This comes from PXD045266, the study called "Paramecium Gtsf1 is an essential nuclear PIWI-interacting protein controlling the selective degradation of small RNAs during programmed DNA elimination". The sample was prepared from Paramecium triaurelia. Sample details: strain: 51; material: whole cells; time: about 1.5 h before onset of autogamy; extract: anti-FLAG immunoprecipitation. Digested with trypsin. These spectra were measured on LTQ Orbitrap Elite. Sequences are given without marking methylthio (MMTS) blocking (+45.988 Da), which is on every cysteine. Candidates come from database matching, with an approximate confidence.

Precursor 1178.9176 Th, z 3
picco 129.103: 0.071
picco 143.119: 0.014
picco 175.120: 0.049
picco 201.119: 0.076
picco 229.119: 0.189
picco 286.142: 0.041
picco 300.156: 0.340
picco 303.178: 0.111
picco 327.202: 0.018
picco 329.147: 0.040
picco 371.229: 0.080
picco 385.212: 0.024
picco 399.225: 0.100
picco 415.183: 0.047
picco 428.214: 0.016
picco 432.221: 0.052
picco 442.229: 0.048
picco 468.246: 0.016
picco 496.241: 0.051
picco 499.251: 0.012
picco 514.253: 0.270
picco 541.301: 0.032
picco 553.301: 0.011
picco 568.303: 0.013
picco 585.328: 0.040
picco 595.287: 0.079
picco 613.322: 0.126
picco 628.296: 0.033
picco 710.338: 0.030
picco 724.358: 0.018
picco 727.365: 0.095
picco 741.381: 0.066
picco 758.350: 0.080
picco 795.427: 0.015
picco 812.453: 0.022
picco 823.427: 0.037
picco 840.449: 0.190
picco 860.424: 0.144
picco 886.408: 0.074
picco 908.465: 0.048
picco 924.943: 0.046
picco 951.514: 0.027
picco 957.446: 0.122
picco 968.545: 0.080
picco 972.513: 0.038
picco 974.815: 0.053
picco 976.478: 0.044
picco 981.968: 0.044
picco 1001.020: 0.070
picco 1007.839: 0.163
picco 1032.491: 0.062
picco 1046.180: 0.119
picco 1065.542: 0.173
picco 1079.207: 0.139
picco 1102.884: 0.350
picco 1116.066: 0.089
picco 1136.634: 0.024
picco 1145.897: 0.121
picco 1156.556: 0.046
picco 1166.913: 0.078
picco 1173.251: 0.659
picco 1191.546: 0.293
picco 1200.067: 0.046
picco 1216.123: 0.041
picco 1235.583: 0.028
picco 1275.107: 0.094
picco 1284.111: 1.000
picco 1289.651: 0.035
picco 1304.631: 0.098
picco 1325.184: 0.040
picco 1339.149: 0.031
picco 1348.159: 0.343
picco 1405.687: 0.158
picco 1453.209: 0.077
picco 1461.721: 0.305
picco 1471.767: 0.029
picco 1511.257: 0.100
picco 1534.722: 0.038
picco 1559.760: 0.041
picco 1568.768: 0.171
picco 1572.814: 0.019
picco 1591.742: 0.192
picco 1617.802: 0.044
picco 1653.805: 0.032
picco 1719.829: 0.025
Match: VEAVDVNLKPASTFTNEKGETISFAQYYEQR - 99%
Calculated mass: 3533.7314 Da | Bond coverage: 29 of 30
Fragment ions: y1 at 175.120, b2 at 229.119, internal AVD at 286.142, b3 at 300.156, y2 at 303.178, internal VNL at 327.202, internal DVN at 329.147, a4 at 371.229, internal AVDV at 385.212, b4 at 399.225, internal EAVD at 415.183, internal VDVN at 428.214, y3 at 432.221, internal DVNL at 442.229, b5-H2O at 496.241, b5 at 514.253, a6 at 585.328, y4 at 595.287, b6 at 613.322, b7-NH3 at 710.338, b7 at 727.365, y5 at 758.350, a8 at 812.453, b8-NH3 at 823.427, b8 at 840.449, y14^2 at 860.424, y6 at 886.408, b17^2 at 908.465, y15^2 at 924.943, b9-NH3 at 951.514, y7 at 957.446, b9 at 968.545, b18^2 at 972.513, y16^2 at 981.968, b19^2 at 1001.020, y17^2 at 1032.491, b20^2 at 1065.542, y28^3 at 1079.207, y29^3 at 1102.884, b21^2 at 1116.066, b11 at 1136.634, y30^3 at 1145.897, y19^2 at 1156.556, precursor-NH3^3 at 1173.251, y9 at 1191.546, y20^2 at 1200.067, b23^2 at 1216.123, y21^2 at 1235.583, y22-H2O^2 at 1275.107, y22^2 at 1284.111, b24^2 at 1289.651, y10 at 1304.631, b25^2 at 1325.184, y23-H2O^2 at 1339.149, y23^2 at 1348.159, y11 at 1405.687, y25-NH3^2 at 1453.209, y25^2 at 1461.721, y26^2 at 1511.257, y12 at 1534.722, y27-H2O^2 at 1559.760, y27^2 at 1568.768, y13 at 1591.742, y14 at 1719.829